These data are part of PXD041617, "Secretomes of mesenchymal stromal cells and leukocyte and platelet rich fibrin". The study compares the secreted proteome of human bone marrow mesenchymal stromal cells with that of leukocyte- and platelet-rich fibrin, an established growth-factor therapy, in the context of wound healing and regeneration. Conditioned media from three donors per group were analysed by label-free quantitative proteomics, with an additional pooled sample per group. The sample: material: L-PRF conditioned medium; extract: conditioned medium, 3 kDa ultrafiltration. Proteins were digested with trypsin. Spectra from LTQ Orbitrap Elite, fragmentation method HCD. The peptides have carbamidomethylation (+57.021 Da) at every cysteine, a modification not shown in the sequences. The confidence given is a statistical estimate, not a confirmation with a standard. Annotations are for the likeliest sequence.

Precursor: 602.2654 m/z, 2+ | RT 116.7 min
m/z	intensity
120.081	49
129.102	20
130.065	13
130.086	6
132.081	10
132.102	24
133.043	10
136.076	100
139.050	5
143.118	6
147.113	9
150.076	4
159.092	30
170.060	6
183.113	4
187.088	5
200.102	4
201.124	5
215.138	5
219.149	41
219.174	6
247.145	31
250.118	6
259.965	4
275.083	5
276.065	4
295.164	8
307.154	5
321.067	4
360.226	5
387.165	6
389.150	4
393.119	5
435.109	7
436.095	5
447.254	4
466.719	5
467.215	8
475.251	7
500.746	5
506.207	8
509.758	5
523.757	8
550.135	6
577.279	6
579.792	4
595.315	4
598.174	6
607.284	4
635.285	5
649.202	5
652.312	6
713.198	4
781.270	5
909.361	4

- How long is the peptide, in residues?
  It has 9 residues.

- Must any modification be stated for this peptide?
  None.

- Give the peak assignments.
  120.081 Imm-F, 132.102 y1, 133.043 Imm-C(cam), 136.076 Imm-Y, 219.149 a2, 247.145 b2, 275.083 internal CN, 276.065 internal DC, 295.164 y2, 321.067 internal CC, 360.226 b3, 389.150 internal LDC, 435.109 internal CCN, 436.095 internal DCC, 475.251 b4, 550.135 internal DCCN, 598.174 internal CCNY, 635.285 b5, 909.361 b7

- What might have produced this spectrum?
  VFLDCCNYI
Probability: 99%

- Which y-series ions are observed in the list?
  y1 and y2.